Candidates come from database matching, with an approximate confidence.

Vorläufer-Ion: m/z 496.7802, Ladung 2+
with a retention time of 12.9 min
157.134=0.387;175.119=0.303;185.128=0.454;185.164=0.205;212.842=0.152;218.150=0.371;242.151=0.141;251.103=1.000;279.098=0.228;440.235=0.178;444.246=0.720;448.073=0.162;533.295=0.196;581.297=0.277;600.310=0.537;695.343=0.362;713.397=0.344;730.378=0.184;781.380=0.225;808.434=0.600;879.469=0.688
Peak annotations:
- 218.150: y2 +AK
- 444.246: y4 +PE
- 581.297: y5 +H
- 695.343: y6 +N
- 808.434: y7 +L
- 879.469: y8 +A
- 440.235: y8^2
- 185.128: b2 +IA
- 157.134: a2
Proposed peptide: IALNHPEAK
Confidence: almost certain
Also possible: nothing close
Calculated mass: 991.5451 Da; Precursor mass error: +0.8 ppm; Cleavages seen: 6 of 8; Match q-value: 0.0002; Residues whose order the peaks leave open: P6-E7, A8-K9

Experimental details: Source species: Nicotiana benthamiana. Sample details: material: leaf; treatment: biotin labelling; extract: streptavidin enrichment of biotinylated proteins. Digest: trypsin. Setup: Q Exactive, HCD.